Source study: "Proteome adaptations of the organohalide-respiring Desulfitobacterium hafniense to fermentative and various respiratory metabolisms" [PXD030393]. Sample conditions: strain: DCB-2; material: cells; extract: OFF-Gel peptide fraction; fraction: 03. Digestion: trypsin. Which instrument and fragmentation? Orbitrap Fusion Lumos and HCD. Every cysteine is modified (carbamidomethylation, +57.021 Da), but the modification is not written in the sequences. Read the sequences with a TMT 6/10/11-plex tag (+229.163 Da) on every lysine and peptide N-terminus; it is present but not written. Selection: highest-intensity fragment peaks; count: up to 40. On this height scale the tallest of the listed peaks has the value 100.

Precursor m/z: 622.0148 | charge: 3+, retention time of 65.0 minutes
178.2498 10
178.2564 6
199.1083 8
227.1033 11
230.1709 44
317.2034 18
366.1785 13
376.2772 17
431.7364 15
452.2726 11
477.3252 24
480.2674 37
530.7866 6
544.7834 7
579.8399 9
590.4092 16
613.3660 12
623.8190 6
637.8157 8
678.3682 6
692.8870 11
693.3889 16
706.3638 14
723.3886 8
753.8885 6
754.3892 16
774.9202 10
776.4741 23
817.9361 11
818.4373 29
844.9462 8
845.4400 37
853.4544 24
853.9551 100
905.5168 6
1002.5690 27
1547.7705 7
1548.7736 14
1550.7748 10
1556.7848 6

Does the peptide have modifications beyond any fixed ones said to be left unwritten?
Modifications to report: none.

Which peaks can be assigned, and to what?
y1 = 376.2772; y2 = 477.3252; y3 = 590.4092; y5 = 776.4741; y6 = 905.5168; y7 = 1002.5690; y8^2 = 579.8399; y10^2 = 692.8870; b1 = 317.2034; b2 = 480.2674; b4 = 706.3638; b5^2 = 431.7364; b7^2 = 544.7834; b9^2 = 637.8157; b5-NH3 = 845.4400; a2 = 452.2726; a4 = 678.3682; int PE-CO = 199.1083; int PE = 227.1033; tag ion = 230.1709; y10^2 iso1 = 693.3889

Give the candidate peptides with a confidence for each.
SYPERPEGELTK
Confidence in the match: 99%

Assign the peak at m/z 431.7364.
At m/z 431.7364: b5^2, corresponding to the first 5 residues (SYPER), charge 2+.

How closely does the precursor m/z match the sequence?
+4.4 ppm, based on a calculated m/z of 622.0121.